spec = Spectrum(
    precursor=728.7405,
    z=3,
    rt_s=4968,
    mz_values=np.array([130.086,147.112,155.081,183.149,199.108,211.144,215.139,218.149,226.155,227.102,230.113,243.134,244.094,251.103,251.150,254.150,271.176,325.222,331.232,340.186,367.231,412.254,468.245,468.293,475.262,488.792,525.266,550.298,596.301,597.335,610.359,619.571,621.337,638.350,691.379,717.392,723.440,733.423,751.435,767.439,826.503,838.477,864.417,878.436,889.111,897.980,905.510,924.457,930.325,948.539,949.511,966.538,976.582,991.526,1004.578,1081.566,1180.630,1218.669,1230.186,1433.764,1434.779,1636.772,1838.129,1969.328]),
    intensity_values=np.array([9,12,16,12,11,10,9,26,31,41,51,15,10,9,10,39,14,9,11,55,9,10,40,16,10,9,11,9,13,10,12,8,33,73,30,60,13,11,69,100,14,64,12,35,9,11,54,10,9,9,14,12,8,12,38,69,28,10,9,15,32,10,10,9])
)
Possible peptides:
* LPELGAGLPGVVDQAGLEHLAK, probability 98%
PTMs: none | Chemical formula: C98H162N26O30 | Theoretical neutral mass: 2183.1950 Da | Explained intensity: 72% | Backbone bonds with an ion: 15 of 21 | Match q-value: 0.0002 | Protein match: Heterodisulfide reductase (THSYN_16435, A0A2K8U9W9) | Organism: Candidatus Thiodictyon
Fragment matches: y1 at 147.112 | y2 at 218.149 | y3 at 331.232 | y4 at 468.293 | y5 at 597.335 | y7 at 767.439 | y8 at 838.477 | y9 at 966.538 | y10 at 1081.566 | y11 at 1180.630 | y14 at 1433.764 | y14^2 at 717.392 | b2 at 211.144 | b3 at 340.186 | b7 at 638.350 | b8 at 751.435 | b10 at 905.510 | b11 at 1004.578 | b13 at 1218.669 | y1-NH3 at 130.086 | y9-NH3 at 949.511 | y9-NH3^2 at 475.262 | b8-H2O at 733.423 | a2 at 183.149 | a7 at 610.359 | a8 at 723.440 | a11 at 976.582 | int PG at 155.081 | int PE-CO at 199.108 | int EL-CO at 215.139 | int PE at 227.102 | int EL at 243.134 | int DQ at 244.094 | int HL at 251.150 | int PGV at 254.150 | int LPGV at 367.231 | int PELGA at 468.245 | int PELGAG at 525.266 | int PGVVDQ at 596.301

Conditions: Organism: Candidatus Thiodictyon syntrophicum str. Cad16. Recorded for this sample: strain: Cad16T; genome: GCA_002813775.1; material: cells from in situ dialysis bag culture; medium: autotrophic Pfennig's medium II; setting: Lake Cadagno chemocline, in situ. Proteins were proteolysed with trypsin. Instrument = Q Exactive; fragmentation = HCD.